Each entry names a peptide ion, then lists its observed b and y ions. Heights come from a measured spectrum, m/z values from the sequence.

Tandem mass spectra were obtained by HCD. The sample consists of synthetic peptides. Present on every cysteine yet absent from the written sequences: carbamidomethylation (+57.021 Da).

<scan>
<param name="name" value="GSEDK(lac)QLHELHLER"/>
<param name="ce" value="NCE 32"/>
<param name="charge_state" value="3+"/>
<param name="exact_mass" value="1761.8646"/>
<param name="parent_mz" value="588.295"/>
<peak_mz>145.061 175.119 274.103 277.656 304.162 334.198 389.130 398.719 417.246 467.249 523.791 554.305 587.820 667.389 673.820 687.878 717.305 745.392 796.431 809.913 830.389 853.429 933.490 1046.574 1096.491 1174.633 1209.575</peak_mz>
<abundance>59 80 7 20 11 6 8 17 34 38 36 36 18 44 2 55 1 100 39 35 1 2 33 16 2 5 1</abundance>
<annotation>"b(2)" "y(1)" "b(3)" "y(4)++" "y(2)" "y(5)++" "b(4)" "y(6)++" "y(3)" "y(7)++" "y(8)++" "y(4)" "y(9)++" "y(5)" "b(11)++" "y(10)++" "b(6)" "y(11)++" "y(6)" "y(12)++" "b(7)" "y(13)++" "y(7)" "y(8)" "b(9)" "y(9)" "b(10)"</annotation>
</scan>

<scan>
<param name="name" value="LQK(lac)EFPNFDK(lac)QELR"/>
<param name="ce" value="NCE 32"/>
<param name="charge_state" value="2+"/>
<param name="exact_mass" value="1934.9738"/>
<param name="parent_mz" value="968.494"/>
<peak_mz>175.119 242.150 288.203 417.246 442.266 545.304 571.309 609.809 683.344 747.865 760.375 860.447 881.438 929.473 1007.516 1121.559 1218.611 1365.680 1391.684 1494.722 1694.838</peak_mz>
<abundance>90 45 21 25 62 8 23 7 10 4 6 13 2 4 7 8 100 44 7 14 6</abundance>
<annotation>"y(1)" "b(2)" "y(2)" "y(3)" "b(3)" "y(4)" "b(4)" "y(9)++" "y(10)++" "y(11)++" "b(11)++" "y(6)" "b(13)++" "b(7)" "y(7)" "y(8)" "y(9)" "y(10)" "b(10)" "y(11)" "y(12)"</annotation>
</scan>

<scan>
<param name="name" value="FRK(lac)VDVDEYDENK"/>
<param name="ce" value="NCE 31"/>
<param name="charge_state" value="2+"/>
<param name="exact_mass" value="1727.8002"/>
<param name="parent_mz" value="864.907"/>
<peak_mz>147.113 261.156 304.177 390.198 466.745 504.293 505.225 531.267 603.361 668.289 670.312 718.388 734.833 791.373 797.331 817.457 912.358 932.484 1011.427 1061.526 1126.453 1224.589 1225.522 1339.616 1425.638 1468.659 1582.702</peak_mz>
<abundance>51 100 20 26 11 6 36 12 16 17 17 76 3 1 33 27 15 77 20 68 9 33 2 83 9 46 18</abundance>
<annotation>"y(1)" "y(2)" "b(2)" "y(3)" "b(7)++" "b(3)" "y(4)" "b(8)++" "b(4)" "y(5)" "b(10)++" "b(5)" "b(11)++" "y(12)++" "y(6)" "b(6)" "y(7)" "b(7)" "y(8)" "b(8)" "y(9)" "b(9)" "y(10)" "b(10)" "y(11)" "b(11)" "b(12)"</annotation>
</scan>

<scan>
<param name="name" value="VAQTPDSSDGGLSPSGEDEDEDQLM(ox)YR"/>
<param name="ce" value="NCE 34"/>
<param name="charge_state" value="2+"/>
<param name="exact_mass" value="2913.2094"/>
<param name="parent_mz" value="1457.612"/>
<peak_mz>175.119 699.331 786.363 1015.433 1215.549</peak_mz>
<abundance>58 100 60 61 54</abundance>
<annotation>"y(1)" "b(7)" "b(8)" "b(11)" "b(13)"</annotation>
</scan>